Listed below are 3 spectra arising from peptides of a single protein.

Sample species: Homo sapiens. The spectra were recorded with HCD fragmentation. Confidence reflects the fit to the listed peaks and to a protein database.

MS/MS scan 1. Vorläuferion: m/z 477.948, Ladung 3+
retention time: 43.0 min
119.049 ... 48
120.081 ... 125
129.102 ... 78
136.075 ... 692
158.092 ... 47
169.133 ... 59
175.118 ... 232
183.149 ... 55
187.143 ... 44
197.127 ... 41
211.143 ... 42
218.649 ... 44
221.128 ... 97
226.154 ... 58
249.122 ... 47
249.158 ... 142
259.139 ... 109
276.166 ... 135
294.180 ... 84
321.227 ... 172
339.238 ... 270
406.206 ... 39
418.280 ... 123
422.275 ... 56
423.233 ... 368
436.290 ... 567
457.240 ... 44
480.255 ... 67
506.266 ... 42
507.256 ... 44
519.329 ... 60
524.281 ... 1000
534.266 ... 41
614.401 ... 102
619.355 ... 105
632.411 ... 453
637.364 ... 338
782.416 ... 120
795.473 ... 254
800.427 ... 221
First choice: KPLPPVYLTFTR
Probability correct: 99%
Assigned peaks:
y4 524.281
Imm-Y 136.075
b4 436.290
b6 632.411
y3 423.233
y5 637.364
b3 339.238
b7 795.473
y1 175.118
y6 800.427
b3-H2O 321.227
y2 276.166
Imm-F 120.081
b4-H2O 418.280
y6-H2O 782.416
y2-NH3 259.139
y5-H2O 619.355
b6-H2O 614.401
internal TF-CO 221.128
internal PPV 294.180
internal PV-CO 169.133
b2 226.154
internal PL-CO 183.149
y1-NH3 158.092
internal TF 249.122
internal PPVY 457.240
b4 2+ 218.649
y4-NH3 507.256
internal PL 211.143
y4-H2O 506.266
internal PV 197.127
y3-NH3 406.206

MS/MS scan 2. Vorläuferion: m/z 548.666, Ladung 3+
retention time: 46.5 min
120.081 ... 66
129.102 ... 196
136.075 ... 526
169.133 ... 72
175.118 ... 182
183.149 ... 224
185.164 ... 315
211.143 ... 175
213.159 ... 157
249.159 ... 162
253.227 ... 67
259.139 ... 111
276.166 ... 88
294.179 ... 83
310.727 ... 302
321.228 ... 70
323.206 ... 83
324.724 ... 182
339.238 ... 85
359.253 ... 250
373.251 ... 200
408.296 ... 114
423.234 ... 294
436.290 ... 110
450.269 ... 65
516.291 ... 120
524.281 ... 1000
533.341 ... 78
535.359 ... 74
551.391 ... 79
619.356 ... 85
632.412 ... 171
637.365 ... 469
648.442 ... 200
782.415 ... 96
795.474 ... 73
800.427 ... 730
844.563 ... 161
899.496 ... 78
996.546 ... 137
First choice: IVKPLPPVYLTFTR
Probability correct: 99%
Assigned peaks:
y4 524.281
y6 800.427
Imm-Y 136.075
y5 637.365
a2 185.164
y3 423.234
b6 648.442
b7 2+ 373.251
b6 2+ 324.724
y1 175.118
b4-NH3 2+ 211.143
b8 844.563
b2 213.159
y8 996.546
y2-NH3 259.139
internal KPLP 436.290
y6-H2O 782.415
y2 276.166
y5-H2O 619.356
internal KPL 339.238
internal PPV 294.179
b5 551.391
y7 899.496
Imm-F 120.081

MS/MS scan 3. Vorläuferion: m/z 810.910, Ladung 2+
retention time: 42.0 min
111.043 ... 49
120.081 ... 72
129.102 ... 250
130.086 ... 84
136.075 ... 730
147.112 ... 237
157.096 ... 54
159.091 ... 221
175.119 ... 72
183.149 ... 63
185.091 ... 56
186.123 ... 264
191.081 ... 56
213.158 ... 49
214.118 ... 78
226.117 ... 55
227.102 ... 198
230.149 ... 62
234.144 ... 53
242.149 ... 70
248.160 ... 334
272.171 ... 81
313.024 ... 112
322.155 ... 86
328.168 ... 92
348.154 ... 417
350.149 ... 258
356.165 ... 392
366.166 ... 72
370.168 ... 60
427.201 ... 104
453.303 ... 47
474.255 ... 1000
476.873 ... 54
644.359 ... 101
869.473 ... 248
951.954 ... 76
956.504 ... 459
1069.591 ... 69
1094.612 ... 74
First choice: TTYWISPQGIPETK
Probability correct: 99%
Assigned peaks:
y4 474.255
Imm-Y 136.075
y9 956.504
b3-H2O 348.154
y2 248.160
internal YW 350.149
y1-H2O 129.102
y8 869.473
y1 147.112
Imm-W 159.091
internal PE 227.102
y6 644.359
internal YW-CO 322.155
y1-NH3 130.086
b3 366.166
y10 1069.591
y2-H2O 230.149
b2-H2O 185.091
internal PQ 226.117

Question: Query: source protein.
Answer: Interleukin-13 receptor subunit alpha-2 (IL13RA2, Q14627).

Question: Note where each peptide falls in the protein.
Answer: TTYWISPQGIPETK (126-139), IVKPLPPVYLTFTR (235-248), KPLPPVYLTFTR (237-248).

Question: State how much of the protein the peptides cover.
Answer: 28/380 residues (7%).